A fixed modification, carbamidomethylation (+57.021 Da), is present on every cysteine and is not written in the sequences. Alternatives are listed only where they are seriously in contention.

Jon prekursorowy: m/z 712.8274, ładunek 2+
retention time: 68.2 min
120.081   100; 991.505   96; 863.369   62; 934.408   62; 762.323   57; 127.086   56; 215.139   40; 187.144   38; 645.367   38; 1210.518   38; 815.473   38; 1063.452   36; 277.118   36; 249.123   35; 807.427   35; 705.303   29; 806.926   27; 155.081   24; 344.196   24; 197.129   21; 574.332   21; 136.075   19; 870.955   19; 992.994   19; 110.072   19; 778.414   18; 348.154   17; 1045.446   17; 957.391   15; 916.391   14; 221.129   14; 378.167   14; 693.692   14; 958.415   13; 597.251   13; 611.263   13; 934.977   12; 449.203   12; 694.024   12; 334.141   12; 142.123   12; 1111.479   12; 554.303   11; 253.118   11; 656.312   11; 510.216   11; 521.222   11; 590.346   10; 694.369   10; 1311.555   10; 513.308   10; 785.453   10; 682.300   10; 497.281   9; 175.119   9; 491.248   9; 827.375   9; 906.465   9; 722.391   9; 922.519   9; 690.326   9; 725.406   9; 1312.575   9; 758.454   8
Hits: {"LTFEATGPSHMSF": "99%"}
Modified residues: none
Elemental formula: C64H93N15O20S
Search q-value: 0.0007
Precursor neutral mass: 1423.640 Da
Residues the ladder does not order: P8-S9, H10-M11, S12-F13
Fragment assignments: y2 at 253.118, y4 at 521.222, y6 at 705.303, y7 at 762.323, y8 at 863.369, y9 at 934.408, y10 at 1063.452, y11 at 1210.518, y12 at 1311.555, b2 at 215.139, b4 at 491.248, y9-H2O at 916.391, y10-H2O at 1045.446, b2-H2O at 197.129, b3-H2O at 344.196, a2 at 187.144, internal GP-CO at 127.086, internal GP at 155.081, internal TF-CO at 221.129, internal TF at 249.123, internal FE at 277.118, internal FEA at 348.154, internal TFE at 378.167, internal TFEA at 449.203, Imm-H at 110.072, Imm-F at 120.081

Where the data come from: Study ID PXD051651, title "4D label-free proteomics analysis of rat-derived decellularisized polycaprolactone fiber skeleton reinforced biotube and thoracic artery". Material from Rattus norvegicus was analysed. The sample: material: decellularized polycaprolactone fiber reinforced biotube. The peptides result from digestion with trypsin. For these measurements the instrument was Orbitrap Fusion and fragmentation was done by HCD.